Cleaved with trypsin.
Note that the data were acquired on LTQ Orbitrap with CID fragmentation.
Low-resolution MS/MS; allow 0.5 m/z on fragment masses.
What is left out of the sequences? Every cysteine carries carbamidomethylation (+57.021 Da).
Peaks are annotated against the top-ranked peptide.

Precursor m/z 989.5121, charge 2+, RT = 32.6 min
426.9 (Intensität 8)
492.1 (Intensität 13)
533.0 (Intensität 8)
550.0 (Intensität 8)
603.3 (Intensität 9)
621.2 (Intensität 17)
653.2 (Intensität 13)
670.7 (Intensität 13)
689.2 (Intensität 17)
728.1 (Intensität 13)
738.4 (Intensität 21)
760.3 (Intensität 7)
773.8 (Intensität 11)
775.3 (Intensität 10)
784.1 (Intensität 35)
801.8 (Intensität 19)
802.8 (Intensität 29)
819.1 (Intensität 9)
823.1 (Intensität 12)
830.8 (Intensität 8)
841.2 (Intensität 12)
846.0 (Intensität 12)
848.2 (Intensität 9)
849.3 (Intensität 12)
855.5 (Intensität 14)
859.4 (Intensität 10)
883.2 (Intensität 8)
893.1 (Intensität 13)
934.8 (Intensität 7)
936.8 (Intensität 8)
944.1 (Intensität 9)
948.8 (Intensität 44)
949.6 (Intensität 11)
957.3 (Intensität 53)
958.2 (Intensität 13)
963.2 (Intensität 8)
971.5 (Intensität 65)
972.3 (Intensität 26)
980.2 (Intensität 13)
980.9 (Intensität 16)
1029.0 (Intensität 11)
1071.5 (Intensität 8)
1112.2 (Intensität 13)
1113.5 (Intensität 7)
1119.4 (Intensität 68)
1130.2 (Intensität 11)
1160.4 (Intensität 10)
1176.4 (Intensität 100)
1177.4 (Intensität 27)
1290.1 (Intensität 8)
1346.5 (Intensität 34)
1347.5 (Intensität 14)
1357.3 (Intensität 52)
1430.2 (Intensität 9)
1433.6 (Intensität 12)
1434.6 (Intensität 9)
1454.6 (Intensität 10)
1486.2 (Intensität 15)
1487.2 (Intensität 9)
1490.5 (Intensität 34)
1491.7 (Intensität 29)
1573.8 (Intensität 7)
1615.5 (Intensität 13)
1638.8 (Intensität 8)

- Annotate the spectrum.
  1176.4 (y11); 1119.4 (y10); 1346.5 (y13); 1490.5 (y15); 1491.7 (y15 isotope); 1177.4 (y11 isotope); 689.2 (b8); 621.2 (y5); 1347.5 (y13 isotope); 980.2 (parent-H2O++); 492.1 (y4); 1433.6 (y14); 841.2 (b10-H2O); 1434.6 (y14 isotope); 848.2 (y7); 1113.5 (b13-NH3)

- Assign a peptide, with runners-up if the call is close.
  IGVAM(+15.99)GSGIGGLTNIEETSR [probable, 90%]

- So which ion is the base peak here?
  At m/z 1176.4 the ion is y11, which denotes the last 11 residues (GGLTNIEETSR), charge 1+.

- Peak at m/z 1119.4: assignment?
  At m/z 1119.4 the ion is y10, which denotes the last 10 residues (GLTNIEETSR), charge 1+.

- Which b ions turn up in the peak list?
  b8.